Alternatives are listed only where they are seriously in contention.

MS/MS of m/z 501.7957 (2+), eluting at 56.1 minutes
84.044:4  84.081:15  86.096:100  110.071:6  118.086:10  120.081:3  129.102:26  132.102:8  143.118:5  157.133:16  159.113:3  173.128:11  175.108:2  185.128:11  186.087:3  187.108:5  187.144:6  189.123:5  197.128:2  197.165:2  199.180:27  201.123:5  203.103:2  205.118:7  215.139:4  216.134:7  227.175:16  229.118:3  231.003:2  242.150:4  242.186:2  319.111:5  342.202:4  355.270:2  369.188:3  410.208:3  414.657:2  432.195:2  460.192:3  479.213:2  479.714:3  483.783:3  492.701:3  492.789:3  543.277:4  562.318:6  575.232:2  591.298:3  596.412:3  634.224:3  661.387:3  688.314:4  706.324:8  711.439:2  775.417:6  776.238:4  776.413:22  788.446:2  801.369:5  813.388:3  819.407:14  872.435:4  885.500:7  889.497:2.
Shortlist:
1) KILQIDSSV (good, 95%)
PTMs: none
Chemical formula: C44H79N11O15
Precursor error: +1.1 ppm
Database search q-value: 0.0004
Measured neutral mass: 1001.577 Da
Order taken from the database: K1-I2, Q4-I5
Fragment assignments:
ion	m/z
imm Q-NH3	84.044
imm K-NH3	84.081
imm L/I	86.096
y1+	118.086
y2-H2O+	187.108
y2+	205.118
b2+	242.186
b3+	355.270
precursor-H2O++	492.789
b5+	596.412
b6+	711.439
b8+	885.500
Probable co-eluting peptide: LLDVSKTNL [z=2] - y1+ 132.102, b2+ 227.175, b3+ 342.202, y5+ 562.318, y6+ 661.387, y7+ 776.413, y8+ 889.497

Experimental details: Sample source (organism): Homo sapiens. The sample: run type: fraction series; strain: SK-N-MC expressing HLA-A*02:01; material: cells; health: Ewing sarcoma; treatment: interferon gamma; dose: 100 IU/mL; time: 24 h; extract: HLA class I peptides (bb7.2 immunoprecipitation); fraction: 8. Note that the peptides were measured with no protease digestion. Instrument: Orbitrap Fusion; fragmentation: HCD.